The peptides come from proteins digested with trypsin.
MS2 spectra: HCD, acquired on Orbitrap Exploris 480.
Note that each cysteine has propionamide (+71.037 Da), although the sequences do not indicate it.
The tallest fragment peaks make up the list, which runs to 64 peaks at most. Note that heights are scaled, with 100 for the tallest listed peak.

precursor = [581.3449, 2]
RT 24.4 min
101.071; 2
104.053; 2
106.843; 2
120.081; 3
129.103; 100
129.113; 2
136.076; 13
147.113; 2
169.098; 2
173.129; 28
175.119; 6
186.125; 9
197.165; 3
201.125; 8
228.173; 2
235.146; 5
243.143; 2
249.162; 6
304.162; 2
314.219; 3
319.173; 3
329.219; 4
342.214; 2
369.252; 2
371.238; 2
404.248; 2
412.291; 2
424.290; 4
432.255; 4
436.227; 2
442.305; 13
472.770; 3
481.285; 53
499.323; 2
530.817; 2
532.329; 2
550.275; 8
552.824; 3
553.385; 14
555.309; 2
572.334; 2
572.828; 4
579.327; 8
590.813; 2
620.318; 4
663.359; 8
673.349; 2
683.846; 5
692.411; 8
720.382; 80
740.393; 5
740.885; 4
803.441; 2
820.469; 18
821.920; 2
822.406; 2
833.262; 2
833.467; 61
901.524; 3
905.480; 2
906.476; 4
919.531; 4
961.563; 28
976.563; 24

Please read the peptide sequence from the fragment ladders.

For precursor m/z 581.3449 and charge 2+: neutral mass 1160.675 Da.

Series: y; read from: C-terminus; start: water plus a proton (19.018):
y1 175.119: +156.101 = R
y3 319.173: +144.054 = possibly G + S (order not shown)
y4 432.255: +113.082 = L/I
y5 579.327: +147.072 = F
y6 692.411: +113.084 = L/I
y7 820.469: +128.058 = Q
y8 919.531: +99.062 = V
y9 976.563: +57.032 = G
Remaining mass between the last y ion and MH+: 185.12 = possibly G + K (order not shown)

b ladder from the N-terminus, baseline proton = 1.007:
b2 186.125: +185.118 = possibly G + K (order not shown)
b3 243.143: +57.018 = G
b4 342.214: +99.071 = V

From these steps alone: (185.118 Da)GVQLFL(144.054 Da)R. Each L may be isoleucine.

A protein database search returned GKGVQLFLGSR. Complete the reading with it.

GK weighs 185.116, for the gap of 185.118.
GS weighs 144.053, for the gap of 144.054.
Total: 1160.667 Da calculated, 1160.675 Da from the precursor.

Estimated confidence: 99%
Identified fragments:
101.071 → Q immonium
120.081 → F immonium
129.113 → R immonium
169.098 → b2-NH3
175.119 → y1
186.125 → b2
243.143 → b3
314.219 → a4
319.173 → y3
342.214 → b4
432.255 → y4
552.824 → y10++
572.334 → precursor-H2O++
572.828 → precursor-NH3++
579.327 → y5
692.411 → y6
803.441 → y7-NH3
820.469 → y7
901.524 → y8-H2O
919.531 → y8
976.563 → y9
Likely interfering peptide: TVKIGINGFGR [z=2] - b2 201.125, b3 329.219, b4 442.305, b5 499.323, y5 550.275, y6 663.359, y7 720.382, y8 833.467, y9 961.563